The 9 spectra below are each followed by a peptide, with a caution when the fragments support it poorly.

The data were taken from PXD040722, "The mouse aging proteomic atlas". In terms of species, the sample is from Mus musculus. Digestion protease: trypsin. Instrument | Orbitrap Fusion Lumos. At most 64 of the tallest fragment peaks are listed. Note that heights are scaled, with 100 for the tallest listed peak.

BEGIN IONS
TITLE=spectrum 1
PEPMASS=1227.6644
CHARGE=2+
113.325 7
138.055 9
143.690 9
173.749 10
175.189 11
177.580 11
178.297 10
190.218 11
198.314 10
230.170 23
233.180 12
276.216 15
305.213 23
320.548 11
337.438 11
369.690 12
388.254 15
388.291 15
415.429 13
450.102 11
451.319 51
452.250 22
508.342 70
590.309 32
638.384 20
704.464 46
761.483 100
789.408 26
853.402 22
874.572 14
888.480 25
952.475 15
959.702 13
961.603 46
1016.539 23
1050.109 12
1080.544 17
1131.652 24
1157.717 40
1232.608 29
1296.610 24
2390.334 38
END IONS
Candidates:
1. [+304.2071]-M[+15.9949]SDAQVQTDPVSIGPVGK[+304.2071] with an M+1 precursor | 99%
Peak identities:
tag ion: 305.213
y1: 451.319
b1: 452.250
y2: 508.342
b3-CH4SO: 590.309
y4: 704.464
y5: 761.483
b5-CH4SO: 789.408
b5: 853.402
y6: 874.572
b6-CH4SO: 888.480
b6: 952.475
y7: 961.603
b7-CH4SO: 1016.539
b7: 1080.544
y9: 1157.717
b9-CH4SO: 1232.608
b9: 1296.610

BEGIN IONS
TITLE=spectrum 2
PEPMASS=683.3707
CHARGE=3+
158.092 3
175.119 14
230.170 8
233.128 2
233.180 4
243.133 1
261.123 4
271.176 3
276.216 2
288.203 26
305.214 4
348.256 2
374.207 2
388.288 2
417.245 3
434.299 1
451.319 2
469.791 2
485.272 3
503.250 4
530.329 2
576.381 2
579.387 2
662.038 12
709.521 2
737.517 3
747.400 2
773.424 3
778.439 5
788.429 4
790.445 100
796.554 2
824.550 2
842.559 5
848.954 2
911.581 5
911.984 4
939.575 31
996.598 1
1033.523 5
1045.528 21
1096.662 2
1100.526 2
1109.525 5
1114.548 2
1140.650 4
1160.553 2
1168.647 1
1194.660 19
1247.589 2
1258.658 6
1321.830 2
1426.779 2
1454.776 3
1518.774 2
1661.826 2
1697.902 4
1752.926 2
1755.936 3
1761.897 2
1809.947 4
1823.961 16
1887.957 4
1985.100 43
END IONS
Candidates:
1. [+304.2071]-K[+304.2071]SDGM[+15.9949]DPYIELR | 99%
Peak identities:
y1-NH3: 158.092
y1: 175.119
internal PY-CO: 233.128
internal IE: 243.133
internal PY: 261.123
y2-NH3: 271.176
y2: 288.203
tag ion: 305.214
internal PYI: 374.207
y3: 417.245
internal PYIE: 503.250
y4: 530.329
precursor-CH4SO 3+: 662.038
a1: 709.521
b1: 737.517
y6-NH3: 773.424
y6: 790.445
a2: 796.554
b2: 824.550
a3: 911.581
b3: 939.575
b4: 996.598
y9-CH4SO: 1045.528
y9: 1109.525
y10-CH4SO: 1160.553
b6-CH4SO: 1194.660
y11-CH4SO: 1247.589
b6: 1258.658
b8-CH4SO: 1454.776
b8: 1518.774

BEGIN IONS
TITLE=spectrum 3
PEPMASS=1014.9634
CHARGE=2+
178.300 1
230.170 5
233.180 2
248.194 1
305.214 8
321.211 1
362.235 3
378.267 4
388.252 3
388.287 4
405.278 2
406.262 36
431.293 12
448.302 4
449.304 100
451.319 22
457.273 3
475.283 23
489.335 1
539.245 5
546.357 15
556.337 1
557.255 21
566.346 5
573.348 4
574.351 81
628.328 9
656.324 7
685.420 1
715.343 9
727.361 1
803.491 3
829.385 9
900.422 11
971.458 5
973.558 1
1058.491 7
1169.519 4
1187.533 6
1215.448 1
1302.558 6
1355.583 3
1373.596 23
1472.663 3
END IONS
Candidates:
1. [+304.2071]-TC[+47.9847]VADESAANC[+45.9877]DK[+304.2071] | 40%
Peak identities:
tag ion: 305.214
a1: 378.267
b1: 406.262
y1: 451.319
b2-H2O: 539.245
b2: 557.255
y2: 566.346
a3: 628.328
b3: 656.324
y3: 715.343
b4: 727.361
y4: 829.385
y5: 900.422
y6: 971.458
y7: 1058.491
y8-H2O: 1169.519
y8: 1187.533
y9: 1302.558
y10-H2O: 1355.583
y10: 1373.596
y11: 1472.663

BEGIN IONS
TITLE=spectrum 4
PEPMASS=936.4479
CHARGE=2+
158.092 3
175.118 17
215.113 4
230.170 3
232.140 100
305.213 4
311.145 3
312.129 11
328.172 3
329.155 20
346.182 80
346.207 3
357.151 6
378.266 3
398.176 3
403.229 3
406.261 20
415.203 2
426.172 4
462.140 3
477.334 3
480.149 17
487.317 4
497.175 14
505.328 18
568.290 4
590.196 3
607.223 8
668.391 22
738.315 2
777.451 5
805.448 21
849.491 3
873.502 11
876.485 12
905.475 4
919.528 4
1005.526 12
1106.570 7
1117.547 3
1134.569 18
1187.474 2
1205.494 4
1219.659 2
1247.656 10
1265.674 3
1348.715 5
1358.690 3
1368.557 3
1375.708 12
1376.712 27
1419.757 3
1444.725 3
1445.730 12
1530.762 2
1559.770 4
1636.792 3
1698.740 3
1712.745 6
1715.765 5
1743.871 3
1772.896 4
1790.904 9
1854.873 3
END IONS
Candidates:
1. [+304.2071]-TVYHAEEIQC[+45.9877]N[+0.9840]GR with an M+1 precursor | 70%
2. [+304.2071]-TVYHAEEIQC[+45.9877]NGR with an M+2 precursor | 15%
Either deamidation, or the instrument picked a heavier isotope.
Peak identities (best match):
y1-NH3: 158.092
y1: 175.118
y2-NH3: 215.113
y2: 232.140
tag ion: 305.213
y3-H2O: 329.155
a1: 378.266
b1: 406.261
a2: 477.334
b2-H2O: 487.317
b2: 505.328
b3: 668.391
a4: 777.451
b4: 805.448
b5: 876.485
b6: 1005.526
a7: 1106.570
b7: 1134.569
a8: 1219.659
b8: 1247.656
b9-NH3: 1358.690
b9: 1375.708
b9 M+1: 1376.712

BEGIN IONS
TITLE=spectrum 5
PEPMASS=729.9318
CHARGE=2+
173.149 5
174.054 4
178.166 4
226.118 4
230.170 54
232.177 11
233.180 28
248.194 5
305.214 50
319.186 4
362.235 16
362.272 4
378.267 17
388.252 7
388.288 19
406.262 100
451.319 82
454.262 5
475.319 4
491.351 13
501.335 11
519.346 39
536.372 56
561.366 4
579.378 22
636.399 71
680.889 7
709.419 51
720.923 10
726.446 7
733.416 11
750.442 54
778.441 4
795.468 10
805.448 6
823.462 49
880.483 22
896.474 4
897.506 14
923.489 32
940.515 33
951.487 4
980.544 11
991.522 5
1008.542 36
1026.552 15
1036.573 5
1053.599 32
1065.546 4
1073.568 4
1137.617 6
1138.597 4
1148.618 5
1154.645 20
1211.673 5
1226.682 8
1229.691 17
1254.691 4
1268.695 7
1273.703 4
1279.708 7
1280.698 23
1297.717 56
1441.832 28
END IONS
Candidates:
1. [+304.2071]-TLW[+3.9949]NGQK[+304.2071] | 90%
Peak identities:
tag ion: 305.214
a1: 378.267
b1: 406.262
y1: 451.319
a2: 491.351
b2-H2O: 501.335
b2: 519.346
y2-H2O: 561.366
y2: 579.378
y3: 636.399
b3: 709.419
precursor-H2O 2+: 720.923
y4-NH3: 733.416
y4: 750.442
a4: 795.468
b4-H2O: 805.448
b4: 823.462
b5: 880.483
y5-NH3: 923.489
y5: 940.515
a6: 980.544
b6-NH3: 991.522
b6: 1008.542
y6-NH3: 1036.573
y6: 1053.599

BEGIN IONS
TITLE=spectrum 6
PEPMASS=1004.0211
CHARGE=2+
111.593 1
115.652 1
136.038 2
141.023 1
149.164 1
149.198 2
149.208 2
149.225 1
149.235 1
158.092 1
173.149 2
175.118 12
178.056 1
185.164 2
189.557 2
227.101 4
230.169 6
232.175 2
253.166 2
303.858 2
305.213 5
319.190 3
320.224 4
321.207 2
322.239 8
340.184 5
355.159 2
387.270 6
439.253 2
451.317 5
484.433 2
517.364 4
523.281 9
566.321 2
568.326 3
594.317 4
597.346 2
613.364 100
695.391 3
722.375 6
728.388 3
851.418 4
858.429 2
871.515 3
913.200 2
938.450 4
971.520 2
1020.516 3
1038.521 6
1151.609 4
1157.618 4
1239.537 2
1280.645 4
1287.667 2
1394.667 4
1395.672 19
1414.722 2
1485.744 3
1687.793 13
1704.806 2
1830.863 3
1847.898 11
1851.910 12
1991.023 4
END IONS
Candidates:
1. [+304.2071]-W[+31.9898]AQESVIEDPELVR | 90%
Peak identities:
y1-NH3: 158.092
y1: 175.118
internal PE: 227.101
tag ion: 305.213
internal PEL: 340.184
y3: 387.270
internal PELV: 439.253
b1: 523.281
a2: 566.321
b2: 594.317
y5: 613.364
b3: 722.375
y6: 728.388
b4: 851.418
b5: 938.450
b9: 1394.667

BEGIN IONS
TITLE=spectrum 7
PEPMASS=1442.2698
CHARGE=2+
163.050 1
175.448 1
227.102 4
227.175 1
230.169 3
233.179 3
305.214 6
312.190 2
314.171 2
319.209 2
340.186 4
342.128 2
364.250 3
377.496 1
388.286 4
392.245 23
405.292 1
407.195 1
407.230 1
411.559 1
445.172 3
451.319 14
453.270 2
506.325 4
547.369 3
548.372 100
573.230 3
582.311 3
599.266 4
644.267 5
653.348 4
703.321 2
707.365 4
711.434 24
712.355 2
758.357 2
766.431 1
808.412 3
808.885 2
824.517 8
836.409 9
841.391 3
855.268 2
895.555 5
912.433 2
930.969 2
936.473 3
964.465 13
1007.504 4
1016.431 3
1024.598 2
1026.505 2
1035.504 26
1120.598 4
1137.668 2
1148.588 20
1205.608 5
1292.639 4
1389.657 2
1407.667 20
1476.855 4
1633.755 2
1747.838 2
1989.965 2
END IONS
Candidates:
1. [+304.2071]-SPW[+31.9898]EQAIGSDPELLEALYPK[+304.2071] | 90%
Peak identities:
internal PE: 227.102
internal LL: 227.175
tag ion: 305.214
internal LEA: 314.171
internal PEL: 340.186
internal DPE: 342.128
a1: 364.250
b1: 392.245
internal PW[+31.9898]E: 445.172
y1: 451.319
internal PELL: 453.270
y2: 548.372
internal PW[+31.9898]EQ: 573.230
internal PELLE: 582.311
internal PW[+31.9898]EQA: 644.267
internal PELLEA: 653.348
b3: 707.365
y3: 711.434
a4: 808.412
y4: 824.517
b4: 836.409
y5: 895.555
a5: 936.473
b5: 964.465
a6: 1007.504
y6: 1024.598
b6: 1035.504
a7: 1120.598
b7: 1148.588
b8: 1205.608
b9: 1292.639
b10-H2O: 1389.657
b10: 1407.667
y10: 1476.855
b12: 1633.755

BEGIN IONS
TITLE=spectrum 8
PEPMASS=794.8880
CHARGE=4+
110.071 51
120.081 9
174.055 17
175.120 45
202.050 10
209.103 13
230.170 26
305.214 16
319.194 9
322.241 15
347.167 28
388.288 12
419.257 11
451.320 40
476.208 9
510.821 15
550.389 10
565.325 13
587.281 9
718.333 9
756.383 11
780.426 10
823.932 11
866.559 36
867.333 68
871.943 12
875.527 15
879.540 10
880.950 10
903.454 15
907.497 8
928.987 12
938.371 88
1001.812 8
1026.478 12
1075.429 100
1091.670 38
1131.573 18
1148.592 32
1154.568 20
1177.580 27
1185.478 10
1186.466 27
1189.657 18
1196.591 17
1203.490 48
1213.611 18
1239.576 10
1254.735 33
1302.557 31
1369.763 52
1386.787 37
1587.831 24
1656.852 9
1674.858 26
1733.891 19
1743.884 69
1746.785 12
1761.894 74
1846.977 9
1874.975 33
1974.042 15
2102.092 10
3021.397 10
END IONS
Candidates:
1. [+304.2071]-K[+304.2071]EPGAYDW[+31.9898]SSIVQHAC[+45.9877]ELEGDR | 40%
Peak identities:
imm(H): 110.071
y1: 175.120
internal HA: 209.103
tag ion: 305.214
y3: 347.167
y4: 476.208
b4 2+: 510.821
y6: 718.333
b2: 866.559
y7: 867.333
b11-H2O 2+: 928.987
y8: 938.371
y9: 1075.429
b5: 1091.670
y10-H2O: 1185.478
y10-NH3: 1186.466
y10: 1203.490
b6: 1254.735
y11: 1302.557
b7: 1369.763
b8: 1587.831
b9-H2O: 1656.852
b9: 1674.858
a10: 1733.891
b10-H2O: 1743.884
b10: 1761.894
a11: 1846.977
b11: 1874.975
b12: 1974.042
b13: 2102.092

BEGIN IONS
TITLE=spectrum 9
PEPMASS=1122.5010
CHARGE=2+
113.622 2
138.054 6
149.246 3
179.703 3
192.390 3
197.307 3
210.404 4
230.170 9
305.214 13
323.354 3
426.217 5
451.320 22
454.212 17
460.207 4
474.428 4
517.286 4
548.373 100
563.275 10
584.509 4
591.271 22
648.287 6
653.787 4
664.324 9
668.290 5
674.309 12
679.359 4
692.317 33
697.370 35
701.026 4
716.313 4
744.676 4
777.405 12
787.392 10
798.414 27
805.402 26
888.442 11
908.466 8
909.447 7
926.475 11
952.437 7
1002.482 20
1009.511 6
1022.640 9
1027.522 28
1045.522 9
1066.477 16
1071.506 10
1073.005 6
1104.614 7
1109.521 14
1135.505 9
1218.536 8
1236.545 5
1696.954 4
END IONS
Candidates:
1. [+304.2071]-C[+45.9877]HTIM[+15.9949]NC[+45.9877]TQTC[+45.9877]PK[+304.2071] with an M+2 precursor | 90%
Peak identities:
tag ion: 305.214
a1: 426.217
y1: 451.320
b1: 454.212
y2: 548.373
a2: 563.275
b2: 591.271
a3: 664.324
b3-H2O: 674.309
y3-H2O: 679.359
b3: 692.317
y3: 697.370
a4: 777.405
b4-H2O: 787.392
y4: 798.414
b4: 805.402
b5-CH4SO: 888.442
y5-H2O: 908.466
y5-NH3: 909.447
y5: 926.475
b5: 952.437
b6-CH4SO: 1002.482
y6-H2O: 1009.511
y6: 1027.522
b6: 1066.477